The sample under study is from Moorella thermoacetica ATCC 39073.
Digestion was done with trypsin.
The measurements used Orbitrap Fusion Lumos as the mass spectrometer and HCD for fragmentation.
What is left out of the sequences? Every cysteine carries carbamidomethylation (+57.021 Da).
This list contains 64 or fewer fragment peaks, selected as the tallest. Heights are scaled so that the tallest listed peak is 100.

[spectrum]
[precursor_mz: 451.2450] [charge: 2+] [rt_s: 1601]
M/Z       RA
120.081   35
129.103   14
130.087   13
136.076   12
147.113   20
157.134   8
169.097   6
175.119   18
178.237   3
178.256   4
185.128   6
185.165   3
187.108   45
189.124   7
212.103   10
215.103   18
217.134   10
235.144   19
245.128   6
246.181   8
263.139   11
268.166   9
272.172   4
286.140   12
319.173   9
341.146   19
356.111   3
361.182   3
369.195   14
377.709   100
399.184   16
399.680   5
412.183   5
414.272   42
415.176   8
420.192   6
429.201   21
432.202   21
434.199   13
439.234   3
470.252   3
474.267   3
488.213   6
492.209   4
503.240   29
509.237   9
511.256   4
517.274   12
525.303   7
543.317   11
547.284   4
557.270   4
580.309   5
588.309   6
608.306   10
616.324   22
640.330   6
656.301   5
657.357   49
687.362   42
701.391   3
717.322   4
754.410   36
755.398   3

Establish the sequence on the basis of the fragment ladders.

Precursor (2+) at m/z 451.2450: neutral mass 900.475 Da.

y ladder as read from the C-terminus, with water plus a proton (19.018) as the base:
y1 147.113: +128.095 = K
y2 246.181: +99.068 = V
y4 414.272: +168.091 = a gap that may be A + P (this step gives no order)
y5 543.317: +129.045 = E
y6 657.357: +114.040 = N
y7 754.410: +97.053 = P
Delta mass, final y ion to intact peptide (MH+): 147.07 = F

b series | from N-terminus | start H+ (1.007):
b2 245.128: +244.121 = a gap that may be F + P, or L/I + M (this step gives no order)
b4 488.213: +243.085 = a gap that may be D + Q, or E + N, or G + W (this step gives no order)
b6 656.301: +168.088 = a gap that may be A + P (this step gives no order)
From the last b ion to the whole peptide (MH+ - H2O): 227.17 = a gap that may be K + V (this step gives no order)

These singly charged ions give only part of the sequence: FPNE(168.088 Da)VK.

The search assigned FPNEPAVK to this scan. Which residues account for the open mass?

Gap 168.088 -> PA (168.090)
Whole peptide: calculated 900.471 Da, measured 900.475.

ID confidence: confident
Annotation:
| m/z | ion |
|---|---|
| 147.113 | y(1) |
| 246.181 | y(2) |
| 414.272 | y(4) |
| 543.317 | y(5) |
| 657.357 | y(6) |
| 754.410 | y(7) |
| 377.709 | y(7)^2 |
| 245.128 | b(2) |
| 488.213 | b(4) |
| 656.301 | b(6) |
| 129.103 | y(1)-H2O |
| 130.087 | y(1)-NH3 |
| 525.303 | y(5)-H2O |
| 640.330 | y(6)-NH3 |
| 369.195 | y(7)-NH3^2 |
| 217.134 | a(2) |
| 169.097 | internal-PA |
| 212.103 | internal-PN |
| 268.166 | internal-PAV |
| 341.146 | internal-PNE |
| 412.183 | internal-NEPA |
| 509.237 | internal-PNEPA |
| 608.306 | internal-PNEPAV |
| 120.081 | F immonium |